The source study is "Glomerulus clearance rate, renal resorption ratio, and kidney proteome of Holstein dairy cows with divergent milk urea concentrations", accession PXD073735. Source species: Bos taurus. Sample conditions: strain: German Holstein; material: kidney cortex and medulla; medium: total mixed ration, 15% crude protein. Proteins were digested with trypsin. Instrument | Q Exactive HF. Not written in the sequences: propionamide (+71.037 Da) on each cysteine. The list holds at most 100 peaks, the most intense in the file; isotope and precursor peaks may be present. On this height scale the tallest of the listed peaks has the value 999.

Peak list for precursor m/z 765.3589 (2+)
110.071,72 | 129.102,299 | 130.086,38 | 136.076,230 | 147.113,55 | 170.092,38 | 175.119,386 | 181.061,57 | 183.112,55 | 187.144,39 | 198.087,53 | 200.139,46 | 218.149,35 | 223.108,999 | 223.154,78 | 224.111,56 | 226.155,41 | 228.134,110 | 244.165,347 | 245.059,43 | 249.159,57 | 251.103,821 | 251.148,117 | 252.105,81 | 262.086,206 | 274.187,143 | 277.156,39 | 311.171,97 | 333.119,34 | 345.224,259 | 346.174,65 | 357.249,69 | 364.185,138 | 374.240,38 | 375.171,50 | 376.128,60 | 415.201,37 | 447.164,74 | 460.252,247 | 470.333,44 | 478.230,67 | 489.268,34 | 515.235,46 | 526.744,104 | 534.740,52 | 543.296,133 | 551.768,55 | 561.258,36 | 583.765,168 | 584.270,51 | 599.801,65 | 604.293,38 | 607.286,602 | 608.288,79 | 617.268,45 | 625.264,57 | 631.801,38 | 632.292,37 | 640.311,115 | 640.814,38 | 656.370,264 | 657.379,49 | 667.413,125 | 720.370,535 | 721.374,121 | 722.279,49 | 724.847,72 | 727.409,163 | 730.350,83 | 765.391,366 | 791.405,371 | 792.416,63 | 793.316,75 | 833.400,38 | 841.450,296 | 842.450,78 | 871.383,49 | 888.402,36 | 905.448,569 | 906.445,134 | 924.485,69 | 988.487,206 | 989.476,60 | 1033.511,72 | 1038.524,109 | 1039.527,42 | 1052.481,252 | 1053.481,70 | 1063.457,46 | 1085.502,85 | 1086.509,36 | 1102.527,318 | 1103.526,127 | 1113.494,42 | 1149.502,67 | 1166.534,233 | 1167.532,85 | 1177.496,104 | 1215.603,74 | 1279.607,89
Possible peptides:
- SYLNM[+15.9949]NAIM[+15.9949]DAVR - 99%
Modified residues: oxidation on M5 and oxidation on M9
Monoisotopic mass: 1528.7014 Da
Precursor mass error: +1.2 ppm
Cleavages seen: 11 of 12
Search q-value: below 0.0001
Neutral mass: 1528.703 Da
Identified fragments: 136.076 = imm Y; 175.119 = y1; 200.139 = LN-CO internal; 223.108 = a2; 224.111 = a2 iso1; 228.134 = LN internal; 249.159 = YL-CO internal; 251.103 = b2; 252.105 = b2 iso1; 262.086 = NM[+15.9949] internal; 274.187 = y2; 277.156 = YL internal; 345.224 = y3; 346.174 = b3-H2O; 364.185 = b3; 375.171 = LNM[+15.9949] internal; 376.128 = NM[+15.9949]N internal; 447.164 = NM[+15.9949]NA internal; 460.252 = y4; 478.230 = b4; 526.744 = y9++; 551.768 = y10-CH4SO++; 583.765 = y10++; 584.270 = y10++ iso1; 607.286 = y5; 608.288 = y5 iso1; 625.264 = b5; 631.801 = y11-NH3++; 640.311 = y11++; 640.814 = y11++ iso1; 656.370 = y6-CH4SO; 657.379 = y6-CH4SO iso1; 720.370 = y6; 721.374 = y6 iso1; 722.279 = b6-NH3; 727.409 = y7-CH4SO; 791.405 = y7; 793.316 = b7-NH3; 841.450 = y8-CH4SO; 842.450 = y8-CH4SO iso1; 905.448 = y8; 906.445 = y8 iso1; 988.487 = y9-CH4SO; 1052.481 = y9; 1053.481 = y9 iso1; 1102.527 = y10-CH4SO; 1103.526 = y10-CH4SO iso1; 1149.502 = y10-NH3; 1166.534 = y10; 1167.532 = y10 iso1; 1279.607 = y11
Apparently also in the isolation window: HIPVVTQGSNVQSLTQDDGVAK [z=3] - 147.113 = y1; 218.149 = y2; 251.148 = b2; 374.240 = y4; 489.268 = y5; 604.293 = y6; 833.400 = y8; 1033.511 = y10